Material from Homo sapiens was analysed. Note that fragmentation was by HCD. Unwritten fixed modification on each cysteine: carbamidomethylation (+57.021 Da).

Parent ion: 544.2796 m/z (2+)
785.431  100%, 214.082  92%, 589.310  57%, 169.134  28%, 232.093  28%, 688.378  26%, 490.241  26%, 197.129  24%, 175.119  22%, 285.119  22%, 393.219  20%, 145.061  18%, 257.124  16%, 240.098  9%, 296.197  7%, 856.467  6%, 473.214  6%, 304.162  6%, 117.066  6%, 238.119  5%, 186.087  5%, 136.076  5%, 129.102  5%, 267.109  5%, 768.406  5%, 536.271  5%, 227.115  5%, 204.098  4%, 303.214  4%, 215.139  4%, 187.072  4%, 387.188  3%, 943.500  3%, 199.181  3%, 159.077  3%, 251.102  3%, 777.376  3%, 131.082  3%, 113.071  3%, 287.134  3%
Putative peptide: SGSAPVVWER
Probability correct: 99%
Modified residues: none
Chemical formula: C48H74N14O15
Calculated mass: 1086.5458 Da
Precursor mass error: -1.1 ppm
Intensity explained: 86%
Cleavages seen: 8 of 9
Measured neutral mass: 1086.545 Da
Order taken from the database: S1-G2
Annotated peaks: 175.119 [y1], 304.162 [y2], 490.241 [y3], 589.310 [y4], 688.378 [y5], 785.431 [y6], 393.219 [y6(2+)], 856.467 [y7], 943.500 [y8], 145.061 [b2], 232.093 [b3], 287.134 [y2-NH3], 473.214 [y3-NH3], 768.406 [y6-NH3], 214.082 [b3-H2O], 285.119 [b4-H2O], 117.066 [a2], 204.098 [a3], 131.082 [internal SA-CO], 159.077 [internal SA], 169.134 [internal PV-CO], 197.129 [internal PV], 296.197 [internal PVV]